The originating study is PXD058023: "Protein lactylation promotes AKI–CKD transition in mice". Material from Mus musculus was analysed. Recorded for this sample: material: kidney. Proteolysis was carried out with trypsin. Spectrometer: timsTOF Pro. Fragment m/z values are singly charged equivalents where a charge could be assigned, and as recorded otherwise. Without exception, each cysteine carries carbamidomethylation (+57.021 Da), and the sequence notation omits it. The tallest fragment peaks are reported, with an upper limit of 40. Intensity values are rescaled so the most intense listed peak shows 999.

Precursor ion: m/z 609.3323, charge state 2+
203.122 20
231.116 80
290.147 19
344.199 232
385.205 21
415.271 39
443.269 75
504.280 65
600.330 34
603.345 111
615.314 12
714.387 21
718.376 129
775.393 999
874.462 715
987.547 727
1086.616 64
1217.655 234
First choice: MVLVGDVK[hydroxyisobutyryl]DR
P(correct): 90%
Modifications: hydroxyisobutyrylation on K8
Elemental formula: C52H92N14O17S
Error: +1.2 ppm
Bond coverage: 8 of 9
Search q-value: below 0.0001
Precursor neutral mass: 1216.650 Da
Residues whose order the peaks leave open: D9-R10
Assigned peaks:
  290.147 y2
  504.280 y3
  603.345 y4
  718.376 y5
  775.393 y6
  874.462 y7
  987.547 y8
  1086.616 y9
  231.116 b2
  344.199 b3
  443.269 b4
  615.314 b6
  714.387 b7
  203.122 a2
  415.271 a4
  600.330 precursor-H2O++
  1217.655 precursor